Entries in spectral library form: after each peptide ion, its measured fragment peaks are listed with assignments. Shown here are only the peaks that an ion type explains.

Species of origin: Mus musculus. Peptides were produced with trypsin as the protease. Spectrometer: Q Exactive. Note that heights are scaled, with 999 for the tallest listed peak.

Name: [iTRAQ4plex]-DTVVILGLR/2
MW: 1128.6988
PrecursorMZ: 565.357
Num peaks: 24
145.11 511 whole tag
158.09 200 y1-NH3
175.12 882 y1
260.14 561 b1
271.18 103 y2-NH3
282.18 159 int TVV-H2O
300.19 97 int TVV
328.20 197 y3-NH3
333.19 103 a2
343.17 85 b2-H2O
345.22 220 y3
361.18 408 b2
432.26 201 a3
441.28 178 y4-NH3
442.24 97 b3-H2O
458.31 318 y4
460.25 618 b3
556.35 172 prec-H2O²⁺
559.32 709 b4
571.39 534 y5
670.46 999 y6
672.41 268 b5
769.53 387 y7
870.58 992 y8
P(correct): 99%

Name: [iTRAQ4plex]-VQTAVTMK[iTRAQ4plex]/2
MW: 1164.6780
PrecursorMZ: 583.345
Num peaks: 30
145.11 750 whole tag
171.11 63 int AV
216.18 275 a1
230.11 70 int QT
244.18 360 b1
272.16 64 int TAV
291.21 865 y1
301.15 48 int QTA
344.24 56 a2
372.24 228 b2
400.22 62 int QTAV
422.26 623 y2
455.27 281 b3-H2O
473.28 158 b3
505.30 48 y3-H2O
523.30 999 y3
526.31 160 b4-H2O
544.32 309 b4
574.34 70 prec-H2O²⁺
574.84 91 prec-NH3²⁺
622.37 444 y4
643.39 184 b5
693.41 391 y5
726.43 96 b6-H2O
744.44 46 b6
776.45 45 y6-H2O
794.46 441 y6
904.51 107 y7-H2O
905.49 278 y7-NH3
922.52 327 y7
P(correct): 99%

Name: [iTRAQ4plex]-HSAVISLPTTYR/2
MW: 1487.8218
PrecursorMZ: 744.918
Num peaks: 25
110.07 197 immonium H
136.08 160 immonium Y
145.11 717 whole tag
158.09 165 y1-NH3
175.12 979 y1
258.14 87 int SAV
282.17 167 b1
321.15 112 y2-NH3
338.18 120 y2
369.20 141 b2
422.23 107 b3-H2O
440.24 394 b3
511.31 91 a4
539.30 350 b4
620.30 371 y5-NH3
637.33 416 y5
652.39 121 b5
721.41 169 b6-H2O
735.91 103 prec-H2O²⁺
750.41 135 y6
837.45 441 y7
950.53 551 y8
1049.60 356 y9
1120.64 353 y10
1207.67 999 y11
P(correct): 99%

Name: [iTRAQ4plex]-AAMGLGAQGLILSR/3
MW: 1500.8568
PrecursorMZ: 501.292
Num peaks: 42
101.07 132 immonium Q
129.07 66 int GA
143.12 49 int GL-CO
145.11 49 whole tag
158.09 65 y1-NH3
171.11 29 int GL
175.12 221 y1
186.09 42 int QG
199.18 67 int LI-CO
200.10 44 int AQ
216.15 66 b1
227.18 48 int LI
245.12 119 y2-NH3
257.12 34 int GAQ
259.19 32 a2
262.15 179 y2
284.20 108 int GLI
287.18 151 b2
299.17 46 int QGL
357.23 28 y3-H2O
358.21 116 y3-NH3
375.23 424 y3
384.74 120 y7-H2O²⁺
390.23 102 a3
418.22 225 b3
475.24 999 b4
488.32 539 y4
560.34 182 a5
588.33 290 b5
601.40 208 y5
640.41 30 y6-H2O
645.35 969 b6
658.42 919 y6
688.40 34 a7
716.39 156 b7
768.47 29 y7-H2O
769.46 265 y7-NH3
786.48 256 y7
844.45 39 b8
897.52 33 y9-NH3
901.47 101 b9
914.54 47 y9
P(correct): 99%

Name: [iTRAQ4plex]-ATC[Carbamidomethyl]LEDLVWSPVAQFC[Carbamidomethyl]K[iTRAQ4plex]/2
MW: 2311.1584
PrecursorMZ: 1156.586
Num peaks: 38
145.11 149 whole tag
159.09 63 immonium W
169.13 77 int PV-CO
188.15 44 a1
197.13 64 int PV
200.10 33 int AQ
216.15 132 b1
246.13 31 int C[Carbamidomethyl]L-CO
262.08 36 int TC[Carbamidomethyl]
268.17 67 int PVA
274.12 39 int C[Carbamidomethyl]L
284.16 52 int SPV
291.21 230 y1
317.20 68 b2
396.22 44 int PVAQ
434.22 38 y2-NH3
449.23 116 a3
451.24 371 y2
459.21 58 b3-H2O
477.22 293 b3
543.29 34 int PVAQF
562.32 127 a4
590.31 191 b4
598.32 358 y3
691.35 35 a5
701.35 39 b5-H2O
708.36 50 y4-H2O
709.34 154 y4-NH3
719.35 203 b5
726.38 112 y4
797.41 237 y5
816.37 82 b6-H2O
834.38 999 b6
919.47 77 a7
947.46 186 b7
993.53 341 y7
1046.53 84 b8
1080.56 124 y8
P(correct): 99%